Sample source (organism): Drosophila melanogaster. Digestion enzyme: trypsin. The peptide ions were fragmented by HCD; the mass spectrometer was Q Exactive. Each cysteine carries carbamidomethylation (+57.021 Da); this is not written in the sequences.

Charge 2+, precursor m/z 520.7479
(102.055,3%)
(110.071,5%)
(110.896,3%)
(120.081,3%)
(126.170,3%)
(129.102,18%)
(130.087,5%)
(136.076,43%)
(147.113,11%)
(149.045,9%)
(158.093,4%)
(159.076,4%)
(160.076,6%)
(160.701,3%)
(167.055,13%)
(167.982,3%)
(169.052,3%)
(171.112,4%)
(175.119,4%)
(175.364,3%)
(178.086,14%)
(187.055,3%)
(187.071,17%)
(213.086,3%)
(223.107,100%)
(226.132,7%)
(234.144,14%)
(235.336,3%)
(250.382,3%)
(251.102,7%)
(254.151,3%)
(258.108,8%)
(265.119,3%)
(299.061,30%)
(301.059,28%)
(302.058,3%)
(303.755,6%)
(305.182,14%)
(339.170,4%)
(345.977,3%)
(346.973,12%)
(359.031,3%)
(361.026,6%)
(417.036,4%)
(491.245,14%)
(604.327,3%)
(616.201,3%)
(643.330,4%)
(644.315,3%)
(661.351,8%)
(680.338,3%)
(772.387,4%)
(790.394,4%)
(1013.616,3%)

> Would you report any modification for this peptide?
No modification to report.

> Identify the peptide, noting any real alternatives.
SYEGIGEASK [0.99]

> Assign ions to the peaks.
y1	147.113
y2	234.144
y3	305.182
y5	491.245
y6	604.327
y7	661.351
y8	790.394
b2	251.102
y1-H2O	129.102
y1-NH3	130.087
y8-H2O	772.387
a2	223.107
internal-AS	159.076
internal-GI	171.112
internal-EG	187.071
internal-GEA	258.108
Imm-E	102.055
Imm-Y	136.076

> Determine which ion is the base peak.
m/z 223.107 = a2; the first 2 residues (SY), charge 1+, minus CO.